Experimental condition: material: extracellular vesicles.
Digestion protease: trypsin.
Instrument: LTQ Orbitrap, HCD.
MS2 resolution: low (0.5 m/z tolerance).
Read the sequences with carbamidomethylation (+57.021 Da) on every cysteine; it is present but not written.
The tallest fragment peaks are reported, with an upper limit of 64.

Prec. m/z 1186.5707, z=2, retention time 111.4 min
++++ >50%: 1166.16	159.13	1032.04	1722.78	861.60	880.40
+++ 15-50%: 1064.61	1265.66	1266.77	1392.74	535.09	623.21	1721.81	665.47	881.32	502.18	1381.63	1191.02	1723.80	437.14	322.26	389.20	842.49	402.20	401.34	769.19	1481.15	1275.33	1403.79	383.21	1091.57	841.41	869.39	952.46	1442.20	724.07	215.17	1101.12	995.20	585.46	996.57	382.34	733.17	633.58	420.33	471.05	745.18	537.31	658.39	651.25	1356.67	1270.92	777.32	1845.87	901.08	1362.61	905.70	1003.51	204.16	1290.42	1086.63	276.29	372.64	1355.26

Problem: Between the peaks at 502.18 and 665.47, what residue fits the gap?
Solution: A gap of 163.29 fits tyrosine (Y), residue mass 163.06.

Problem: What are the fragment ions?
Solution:
ion	m/z
immonium W	159.13
b2	215.17
y2	276.29
b3-H2O	383.21
y3	389.20
b3	401.34
y4	502.18
y12++	633.58
b5	651.25
y5	665.47
y16++	861.60
y7	880.40
y7 13C	881.32
y9	1064.61
y12	1265.66
y12 13C	1266.77
b12-H2O	1290.42
y16	1721.81

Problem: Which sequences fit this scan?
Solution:
1) LTWYSPEDDGGSAITNYIIEK, 0.99

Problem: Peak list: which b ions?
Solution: b2, b3 and b5.

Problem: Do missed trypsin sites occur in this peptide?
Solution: It has none.

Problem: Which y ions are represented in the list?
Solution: y2, y3, y4, y5, y7, y9, y12 and y16.

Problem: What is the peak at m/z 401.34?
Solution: Identity of m/z 401.34: b3 - the first 3 residues (LTW), charge 1+.